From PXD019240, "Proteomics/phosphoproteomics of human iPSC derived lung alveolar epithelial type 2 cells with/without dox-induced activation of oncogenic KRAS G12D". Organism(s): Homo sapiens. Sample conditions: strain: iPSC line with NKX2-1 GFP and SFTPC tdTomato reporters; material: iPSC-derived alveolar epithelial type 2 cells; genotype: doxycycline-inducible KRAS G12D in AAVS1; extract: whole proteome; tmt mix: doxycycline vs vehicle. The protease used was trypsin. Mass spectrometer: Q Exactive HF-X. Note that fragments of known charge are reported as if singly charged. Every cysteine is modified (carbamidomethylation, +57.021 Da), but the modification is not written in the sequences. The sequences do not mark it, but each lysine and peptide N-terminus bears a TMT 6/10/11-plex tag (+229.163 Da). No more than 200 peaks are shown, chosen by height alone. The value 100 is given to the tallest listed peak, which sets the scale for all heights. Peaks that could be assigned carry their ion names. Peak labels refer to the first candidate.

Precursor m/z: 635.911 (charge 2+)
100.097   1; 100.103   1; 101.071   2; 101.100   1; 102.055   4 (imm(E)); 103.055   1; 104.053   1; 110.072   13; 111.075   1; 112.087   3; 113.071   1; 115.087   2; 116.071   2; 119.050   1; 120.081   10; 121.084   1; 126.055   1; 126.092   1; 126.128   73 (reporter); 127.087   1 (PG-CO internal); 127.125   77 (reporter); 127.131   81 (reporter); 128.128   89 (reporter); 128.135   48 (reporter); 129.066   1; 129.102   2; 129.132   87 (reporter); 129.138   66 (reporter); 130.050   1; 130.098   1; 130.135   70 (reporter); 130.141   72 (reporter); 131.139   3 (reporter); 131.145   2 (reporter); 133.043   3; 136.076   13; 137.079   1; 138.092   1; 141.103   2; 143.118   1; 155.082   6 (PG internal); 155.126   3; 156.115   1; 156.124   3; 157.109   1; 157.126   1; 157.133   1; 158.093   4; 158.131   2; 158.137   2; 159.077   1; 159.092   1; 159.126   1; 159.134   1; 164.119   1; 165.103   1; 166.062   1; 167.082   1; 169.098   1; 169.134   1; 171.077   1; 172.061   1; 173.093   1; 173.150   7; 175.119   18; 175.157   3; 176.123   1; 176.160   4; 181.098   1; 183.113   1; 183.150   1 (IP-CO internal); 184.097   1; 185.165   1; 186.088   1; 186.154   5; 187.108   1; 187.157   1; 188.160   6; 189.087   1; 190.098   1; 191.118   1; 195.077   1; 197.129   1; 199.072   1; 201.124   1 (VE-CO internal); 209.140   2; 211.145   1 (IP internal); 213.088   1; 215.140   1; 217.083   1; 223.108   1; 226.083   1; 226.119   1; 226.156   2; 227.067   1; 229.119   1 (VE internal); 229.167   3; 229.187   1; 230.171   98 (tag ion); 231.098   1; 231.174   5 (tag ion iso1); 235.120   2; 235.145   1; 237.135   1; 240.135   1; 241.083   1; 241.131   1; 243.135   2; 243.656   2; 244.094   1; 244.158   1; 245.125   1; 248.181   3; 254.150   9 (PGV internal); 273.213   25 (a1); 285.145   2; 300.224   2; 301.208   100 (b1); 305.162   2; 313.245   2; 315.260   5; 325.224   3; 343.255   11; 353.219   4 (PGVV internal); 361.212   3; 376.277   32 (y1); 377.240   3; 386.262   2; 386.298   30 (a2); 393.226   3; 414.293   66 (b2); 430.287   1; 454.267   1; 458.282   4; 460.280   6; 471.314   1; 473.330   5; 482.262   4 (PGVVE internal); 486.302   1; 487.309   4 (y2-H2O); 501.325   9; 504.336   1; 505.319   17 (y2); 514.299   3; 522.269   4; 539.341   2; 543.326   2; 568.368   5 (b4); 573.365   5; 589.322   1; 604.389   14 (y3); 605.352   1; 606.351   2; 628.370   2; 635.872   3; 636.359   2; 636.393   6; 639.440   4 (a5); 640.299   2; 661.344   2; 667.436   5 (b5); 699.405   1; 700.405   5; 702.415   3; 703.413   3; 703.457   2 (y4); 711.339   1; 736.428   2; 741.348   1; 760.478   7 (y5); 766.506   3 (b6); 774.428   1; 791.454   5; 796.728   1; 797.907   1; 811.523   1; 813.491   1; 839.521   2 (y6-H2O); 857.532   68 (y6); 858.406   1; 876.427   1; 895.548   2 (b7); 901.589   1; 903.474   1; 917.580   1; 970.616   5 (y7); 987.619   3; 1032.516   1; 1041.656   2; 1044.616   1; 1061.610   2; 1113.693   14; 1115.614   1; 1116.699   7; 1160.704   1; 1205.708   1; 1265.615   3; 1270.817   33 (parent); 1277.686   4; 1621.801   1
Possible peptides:
1. AIPGVVEK, probability 0.99
PTMs: only the fixed ones
Molecular formula: C53[13C]8H105N11[15N]2O15
Matched intensity: 78%
Bond coverage: 7 of 7
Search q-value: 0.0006
Protein: Exosome RNA helicase MTR4 (MTREX, P42285)
Protein positions: 597-604
Precursor neutral mass: 1269.807 Da